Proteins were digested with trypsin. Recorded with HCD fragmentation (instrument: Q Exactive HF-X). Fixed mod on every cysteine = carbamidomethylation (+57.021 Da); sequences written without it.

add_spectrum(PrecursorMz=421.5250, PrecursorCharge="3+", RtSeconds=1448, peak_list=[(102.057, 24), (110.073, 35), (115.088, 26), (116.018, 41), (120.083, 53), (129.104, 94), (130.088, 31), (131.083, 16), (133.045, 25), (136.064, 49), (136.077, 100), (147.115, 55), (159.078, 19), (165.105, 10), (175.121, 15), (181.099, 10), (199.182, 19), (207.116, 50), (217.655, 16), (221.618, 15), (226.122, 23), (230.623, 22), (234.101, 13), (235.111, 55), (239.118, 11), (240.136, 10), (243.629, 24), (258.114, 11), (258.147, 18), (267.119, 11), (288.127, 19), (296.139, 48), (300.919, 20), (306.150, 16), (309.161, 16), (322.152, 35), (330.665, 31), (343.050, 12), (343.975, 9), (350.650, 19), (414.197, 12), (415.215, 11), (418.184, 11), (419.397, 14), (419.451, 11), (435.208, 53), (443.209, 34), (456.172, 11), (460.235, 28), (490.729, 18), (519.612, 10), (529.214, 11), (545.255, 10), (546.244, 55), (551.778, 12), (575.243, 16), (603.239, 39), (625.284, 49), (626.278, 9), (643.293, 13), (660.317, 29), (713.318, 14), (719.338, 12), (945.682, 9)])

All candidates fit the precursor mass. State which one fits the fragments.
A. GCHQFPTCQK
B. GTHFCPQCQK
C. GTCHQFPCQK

B, GTHFCPQCQK. Matched fragment ions of the b and y series: 2 for A, 9 for B and 4 for C.

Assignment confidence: near certain, 99%
Interpreted peaks:
- imm H, 110.073
- imm F, 120.083
- y1-H2O, 129.104
- y1-NH3, 130.088
- a2, 131.083
- imm C(cam), 133.045
- y1, 147.115
- b2, 159.078
- y2-NH3, 258.147
- b3, 296.139
- y5-NH3(2+), 322.152
- y5(2+), 330.665
- b6(2+), 350.650
- a4, 415.215
- y3-NH3, 418.184
- y3, 435.208
- b4, 443.209
- y4-H2O, 545.255
- y4-NH3, 546.244
- a5, 575.243
- b5, 603.239
- y5-NH3, 643.293
- y5, 660.317